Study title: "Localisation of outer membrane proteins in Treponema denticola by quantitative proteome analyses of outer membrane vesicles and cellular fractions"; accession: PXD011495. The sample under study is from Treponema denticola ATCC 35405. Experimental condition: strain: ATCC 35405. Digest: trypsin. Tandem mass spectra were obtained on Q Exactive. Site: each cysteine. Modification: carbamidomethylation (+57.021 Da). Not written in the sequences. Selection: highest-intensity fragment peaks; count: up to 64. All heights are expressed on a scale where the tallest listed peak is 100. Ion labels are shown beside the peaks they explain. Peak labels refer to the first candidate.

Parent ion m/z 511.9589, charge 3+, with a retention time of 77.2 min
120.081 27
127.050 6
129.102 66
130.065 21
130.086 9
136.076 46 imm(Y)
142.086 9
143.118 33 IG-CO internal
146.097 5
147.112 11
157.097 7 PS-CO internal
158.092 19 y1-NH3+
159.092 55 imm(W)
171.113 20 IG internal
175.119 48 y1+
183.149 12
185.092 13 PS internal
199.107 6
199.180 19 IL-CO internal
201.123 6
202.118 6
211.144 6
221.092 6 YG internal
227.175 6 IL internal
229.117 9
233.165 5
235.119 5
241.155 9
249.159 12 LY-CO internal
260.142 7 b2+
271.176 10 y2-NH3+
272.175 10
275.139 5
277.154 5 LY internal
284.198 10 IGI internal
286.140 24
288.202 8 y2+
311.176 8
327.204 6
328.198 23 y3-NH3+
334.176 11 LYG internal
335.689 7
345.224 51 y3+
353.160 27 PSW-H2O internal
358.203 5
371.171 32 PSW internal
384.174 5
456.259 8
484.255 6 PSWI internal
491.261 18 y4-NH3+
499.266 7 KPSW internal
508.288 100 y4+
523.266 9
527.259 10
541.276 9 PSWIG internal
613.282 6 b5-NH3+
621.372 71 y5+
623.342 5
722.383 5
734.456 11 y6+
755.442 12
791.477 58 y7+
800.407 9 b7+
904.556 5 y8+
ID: MKPSWIGILYGIR, probability 0.98
Modified residues: none | Formula: C73H116N18O16S | Precursor error: +0.7 ppm | Explained intensity: 70% | Bonds covered: 9 of 12 | Protein's organism: Treponema denticola | Neutral mass: 1532.855 Da | Residues the ladder does not order: M1-K2, P3-W5